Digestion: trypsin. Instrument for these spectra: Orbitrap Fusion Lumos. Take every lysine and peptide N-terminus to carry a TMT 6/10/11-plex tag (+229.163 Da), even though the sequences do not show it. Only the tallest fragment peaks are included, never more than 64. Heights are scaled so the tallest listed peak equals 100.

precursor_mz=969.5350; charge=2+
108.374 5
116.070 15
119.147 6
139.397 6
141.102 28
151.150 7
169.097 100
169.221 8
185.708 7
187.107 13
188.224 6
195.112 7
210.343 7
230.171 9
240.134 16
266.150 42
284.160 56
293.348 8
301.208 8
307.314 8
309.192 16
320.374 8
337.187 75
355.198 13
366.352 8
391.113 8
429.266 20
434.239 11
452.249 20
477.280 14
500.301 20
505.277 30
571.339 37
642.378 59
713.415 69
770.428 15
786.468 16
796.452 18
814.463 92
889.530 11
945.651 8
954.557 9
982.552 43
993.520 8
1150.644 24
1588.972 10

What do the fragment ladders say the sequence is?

From precursor m/z 969.5350 and charge 2+, the neutral mass comes to 1937.055 Da.

We read the y series from the C-terminus, starting from water plus a proton (19.018):
y1 116.070: +97.052 = P
y2 187.107: +71.037 = A
y3 284.160: +97.053 = P
y4 355.198: +71.038 = A
y5 452.249: +97.051 = P
Step from the final y ion to the whole peptide (MH+): 1485.81 = an unresolved gap

We read the b series from the N-terminus, starting from a proton (1.007):
b1 301.208: +300.201 = A with the terminal +229.16
b2 429.266: +128.058 = Q
b3 500.301: +71.035 = A
b4 571.339: +71.038 = A
b5 642.378: +71.039 = A
b6 713.415: +71.037 = A
b7 814.463: +101.048 = T
b9 982.552: +168.089 = possibly A + P
b11 1150.644: +168.092 = possibly A + P

Given the precursor mass, the b ion at 1150.644 and the y ion at 452.249 break bonds that are 336.18 apart: an unresolved gap

The steps fix AQAAAAT{168.089}{168.092}{336.18}PAPAP, where a mass stands for residues that they leave open.

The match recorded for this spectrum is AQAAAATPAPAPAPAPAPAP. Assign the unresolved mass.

The gap of 168.089 is PA, calculated 168.090.
The gap of 168.092 is PA, calculated 168.090.
The gap of 336.18 is PAPA, calculated 336.180.
Peptide mass: 1937.057 Da (calculated).

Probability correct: 0.99
What each peak is: y1 116.070, y2-18 169.097, y2 187.107, intact tag 230.171, int(APA) 240.134, y3-18 266.150, y3 284.160, b1 301.208, y4-18 337.187, y4 355.198, b2 429.266, int(PAPAP) 434.239, y5 452.249, b3 500.301, int(PAPAPA) 505.277, b4 571.339, b5 642.378, b6 713.415, a7 786.468, b7-18 796.452, b7 814.463, a9 954.557, b9 982.552, b11 1150.644